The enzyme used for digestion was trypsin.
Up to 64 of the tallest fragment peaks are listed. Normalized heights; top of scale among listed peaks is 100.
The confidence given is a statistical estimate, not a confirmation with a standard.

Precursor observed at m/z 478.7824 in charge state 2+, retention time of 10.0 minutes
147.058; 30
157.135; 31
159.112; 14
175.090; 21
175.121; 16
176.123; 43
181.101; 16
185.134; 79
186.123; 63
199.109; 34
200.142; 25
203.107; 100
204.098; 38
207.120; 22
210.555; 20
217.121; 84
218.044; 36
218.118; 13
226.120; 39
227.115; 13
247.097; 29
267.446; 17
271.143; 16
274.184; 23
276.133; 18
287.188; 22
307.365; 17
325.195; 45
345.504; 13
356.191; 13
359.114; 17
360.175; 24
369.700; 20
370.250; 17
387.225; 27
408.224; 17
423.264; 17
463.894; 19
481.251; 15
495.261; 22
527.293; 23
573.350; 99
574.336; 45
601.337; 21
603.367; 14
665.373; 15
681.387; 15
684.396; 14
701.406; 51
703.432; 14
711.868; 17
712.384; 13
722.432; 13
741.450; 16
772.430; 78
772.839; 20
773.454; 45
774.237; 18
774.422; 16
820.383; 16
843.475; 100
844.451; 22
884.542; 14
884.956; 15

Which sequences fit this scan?
IAAQGELVR [99%]

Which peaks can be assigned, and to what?
157.135 = a2+, 175.121 = y1+, 185.134 = b2+, 271.143 = internal AAQ, 274.184 = y2+, 370.250 = y3-NH3+, 573.350 = y5+, 665.373 = b7-H2O+, 684.396 = y6-NH3+, 701.406 = y6+, 772.430 = y7+, 843.475 = y8+

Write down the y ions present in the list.
y1, y2, y5, y6, y7 and y8.

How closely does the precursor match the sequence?
The calculated m/z comes out at 478.7798, for an error of +5.4 ppm.

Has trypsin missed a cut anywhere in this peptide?
The peptide contains none.